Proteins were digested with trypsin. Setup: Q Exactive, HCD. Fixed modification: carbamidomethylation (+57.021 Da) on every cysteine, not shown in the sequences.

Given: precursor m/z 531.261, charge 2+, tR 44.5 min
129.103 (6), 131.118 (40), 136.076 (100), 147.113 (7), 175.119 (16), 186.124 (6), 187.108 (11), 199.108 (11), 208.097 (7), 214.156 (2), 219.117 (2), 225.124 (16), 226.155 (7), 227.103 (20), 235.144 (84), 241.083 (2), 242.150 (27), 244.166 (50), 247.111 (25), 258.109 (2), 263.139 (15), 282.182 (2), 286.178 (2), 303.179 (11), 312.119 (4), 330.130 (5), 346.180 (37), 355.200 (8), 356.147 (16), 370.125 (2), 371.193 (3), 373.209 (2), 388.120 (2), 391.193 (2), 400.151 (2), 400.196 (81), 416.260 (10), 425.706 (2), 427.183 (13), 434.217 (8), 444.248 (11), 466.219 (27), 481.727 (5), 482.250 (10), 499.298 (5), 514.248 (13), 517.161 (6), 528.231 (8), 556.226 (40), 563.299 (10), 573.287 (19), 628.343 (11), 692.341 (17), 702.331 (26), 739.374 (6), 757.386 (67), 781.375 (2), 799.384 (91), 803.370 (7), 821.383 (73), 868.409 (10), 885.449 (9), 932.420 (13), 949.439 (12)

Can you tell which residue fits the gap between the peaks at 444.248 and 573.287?
Delta = 129.039; match: glutamate (E) (residue mass 129.043).

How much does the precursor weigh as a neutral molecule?
1060.507 Da = 2 × (m/z − 1.00728).

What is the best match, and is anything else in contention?
  VYPEEAEPK (confidence 99%)

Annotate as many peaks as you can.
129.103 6 y1-H2O
131.118 40 ?
136.076 100 imm Y
147.113 7 y1
175.119 16 ?
186.124 6 ?
187.108 11 ?
199.108 11 internal PE-CO
208.097 7 ?
214.156 2 ?
219.117 2 ?
225.124 16 ?
226.155 7 y2-H2O
227.103 20 internal PE
235.144 84 a2
241.083 2 ?
242.150 27 ?
244.166 50 y2
247.111 25 ?
258.109 2 ?
263.139 15 b2
282.182 2 ?
286.178 2 ?
303.179 11 ?
312.119 4 internal EEA-H2O
330.130 5 internal EEA
346.180 37 ?
355.200 8 y3-H2O
356.147 16 internal PEE
370.125 2 ?
371.193 3 ?
373.209 2 y3
388.120 2 ?
391.193 2 y7-H2O²⁺
400.151 2 ?
400.196 81 y7²⁺
416.260 10 ?
425.706 2 ?
427.183 13 internal PEEA
434.217 8 ?
444.248 11 y4
466.219 27 ?
481.727 5 y8²⁺
482.250 10 ?
499.298 5 ?
514.248 13 ?
517.161 6 ?
528.231 8 ?
556.226 40 internal PEEAE
563.299 10 ?
573.287 19 y5
628.343 11 ?
692.341 17 ?
702.331 26 y6
739.374 6 ?
757.386 67 ?
781.375 2 y7-H2O
799.384 91 y7
803.370 7 ?
821.383 73 ?
868.409 10 ?
885.449 9 ?
932.420 13 ?
949.439 12 ?